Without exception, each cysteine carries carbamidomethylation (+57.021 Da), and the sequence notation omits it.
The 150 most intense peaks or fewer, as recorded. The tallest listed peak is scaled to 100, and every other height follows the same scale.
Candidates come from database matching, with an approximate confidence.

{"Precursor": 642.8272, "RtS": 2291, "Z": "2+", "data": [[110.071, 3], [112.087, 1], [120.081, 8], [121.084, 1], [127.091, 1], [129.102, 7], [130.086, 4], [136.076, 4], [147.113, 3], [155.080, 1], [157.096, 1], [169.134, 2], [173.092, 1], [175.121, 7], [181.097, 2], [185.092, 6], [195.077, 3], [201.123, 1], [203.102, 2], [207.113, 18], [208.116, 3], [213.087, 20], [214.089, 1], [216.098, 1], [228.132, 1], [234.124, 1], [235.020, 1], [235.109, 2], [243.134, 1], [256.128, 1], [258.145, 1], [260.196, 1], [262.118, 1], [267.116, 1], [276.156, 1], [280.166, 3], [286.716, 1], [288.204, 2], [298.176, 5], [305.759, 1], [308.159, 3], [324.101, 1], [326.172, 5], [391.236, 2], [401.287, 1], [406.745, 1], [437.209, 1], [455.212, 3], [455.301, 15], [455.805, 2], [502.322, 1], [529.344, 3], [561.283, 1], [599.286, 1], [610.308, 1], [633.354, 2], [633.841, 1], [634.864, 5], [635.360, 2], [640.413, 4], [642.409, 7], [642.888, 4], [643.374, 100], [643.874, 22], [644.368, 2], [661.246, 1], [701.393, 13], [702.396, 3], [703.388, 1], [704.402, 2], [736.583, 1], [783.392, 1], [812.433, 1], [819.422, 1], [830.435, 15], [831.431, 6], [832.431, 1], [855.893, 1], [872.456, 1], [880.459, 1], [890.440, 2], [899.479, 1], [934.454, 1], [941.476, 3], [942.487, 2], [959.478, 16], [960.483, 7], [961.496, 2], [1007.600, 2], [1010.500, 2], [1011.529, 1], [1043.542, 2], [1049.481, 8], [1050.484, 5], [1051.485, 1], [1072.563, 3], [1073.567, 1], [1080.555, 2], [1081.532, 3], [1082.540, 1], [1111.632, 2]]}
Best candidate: [Delta:H(2)C(2)]-EGLEEGDQILR (80%)
Annotation: 175.12 -> y1; 288.20 -> y2; 401.29 -> y3; 529.34 -> y4; 701.39 -> y6; 830.44 -> y7; 959.48 -> y8; 1072.56 -> y9; 213.09 -> b2; 326.17 -> b3; 455.21 -> b4; 812.43 -> y7-H2O; 941.48 -> y8-H2O; 195.08 -> b2-H2O; 308.16 -> b3-H2O; 185.09 -> a2; 298.18 -> a3; 243.13 -> LE internal; 112.09 -> imm R-NH3; 214.09 -> b2 M+1; 702.40 -> y6 M+1; 831.43 -> y7 M+1; 832.43 -> y7 M+2; 942.49 -> y8-H2O M+1; 960.48 -> y8 M+1; 1073.57 -> y9 M+1

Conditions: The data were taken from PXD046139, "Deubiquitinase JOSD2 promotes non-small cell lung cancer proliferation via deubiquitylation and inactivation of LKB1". The sample was obtained from Homo sapiens. Cleavage enzyme: trypsin. Instrument used: Q Exactive Plus. Fragmentation used: HCD.